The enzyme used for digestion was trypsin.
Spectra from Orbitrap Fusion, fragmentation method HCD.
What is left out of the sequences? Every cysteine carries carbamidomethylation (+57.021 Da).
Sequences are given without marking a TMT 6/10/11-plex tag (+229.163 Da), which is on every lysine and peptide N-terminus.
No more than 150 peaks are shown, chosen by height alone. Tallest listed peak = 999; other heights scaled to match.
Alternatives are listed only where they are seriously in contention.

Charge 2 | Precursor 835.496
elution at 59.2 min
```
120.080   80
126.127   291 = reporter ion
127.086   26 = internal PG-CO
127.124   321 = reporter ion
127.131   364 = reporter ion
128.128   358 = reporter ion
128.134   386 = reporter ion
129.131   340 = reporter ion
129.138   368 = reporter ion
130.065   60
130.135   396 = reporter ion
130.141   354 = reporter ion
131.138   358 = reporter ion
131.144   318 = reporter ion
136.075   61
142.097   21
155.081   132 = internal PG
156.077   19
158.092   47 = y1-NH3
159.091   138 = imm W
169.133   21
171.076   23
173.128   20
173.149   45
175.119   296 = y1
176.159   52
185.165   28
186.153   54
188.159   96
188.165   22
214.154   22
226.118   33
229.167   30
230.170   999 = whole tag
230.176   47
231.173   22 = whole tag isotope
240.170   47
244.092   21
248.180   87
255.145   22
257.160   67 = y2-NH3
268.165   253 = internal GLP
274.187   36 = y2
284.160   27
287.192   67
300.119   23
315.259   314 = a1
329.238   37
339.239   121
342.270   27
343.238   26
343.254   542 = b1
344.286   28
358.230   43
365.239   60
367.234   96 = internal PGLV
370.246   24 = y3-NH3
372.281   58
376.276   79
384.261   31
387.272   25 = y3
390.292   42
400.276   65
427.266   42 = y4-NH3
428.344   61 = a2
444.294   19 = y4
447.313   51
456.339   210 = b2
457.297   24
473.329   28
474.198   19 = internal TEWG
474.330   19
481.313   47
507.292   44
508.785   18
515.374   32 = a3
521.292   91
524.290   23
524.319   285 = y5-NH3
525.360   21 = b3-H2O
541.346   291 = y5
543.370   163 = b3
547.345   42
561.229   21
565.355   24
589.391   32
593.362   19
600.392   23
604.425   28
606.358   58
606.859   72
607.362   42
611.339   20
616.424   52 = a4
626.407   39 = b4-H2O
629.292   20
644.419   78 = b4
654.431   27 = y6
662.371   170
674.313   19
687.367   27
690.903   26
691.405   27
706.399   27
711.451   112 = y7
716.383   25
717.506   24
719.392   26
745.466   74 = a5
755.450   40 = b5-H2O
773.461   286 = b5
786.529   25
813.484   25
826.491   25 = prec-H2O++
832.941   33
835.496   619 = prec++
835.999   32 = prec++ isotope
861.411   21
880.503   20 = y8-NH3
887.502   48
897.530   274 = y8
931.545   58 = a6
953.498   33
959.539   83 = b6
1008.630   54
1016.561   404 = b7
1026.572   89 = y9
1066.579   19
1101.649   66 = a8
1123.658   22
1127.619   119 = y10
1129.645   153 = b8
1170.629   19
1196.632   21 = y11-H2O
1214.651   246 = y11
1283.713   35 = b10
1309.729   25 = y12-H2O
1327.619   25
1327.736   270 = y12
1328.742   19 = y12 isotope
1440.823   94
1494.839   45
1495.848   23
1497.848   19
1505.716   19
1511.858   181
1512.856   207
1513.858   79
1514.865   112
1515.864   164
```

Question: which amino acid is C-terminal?
Arginine, written R.

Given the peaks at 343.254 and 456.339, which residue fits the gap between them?
The two peaks differ by 113.085; this matches leucine or isoleucine (L/I), residue mass 113.084.

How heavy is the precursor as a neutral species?
Evaluating 2 × (m/z − 1.00728) gives 1668.977 Da.

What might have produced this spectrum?
LLSTEWGLPGLVR
Certainty: confident, 99%
Alternative assignments: nothing close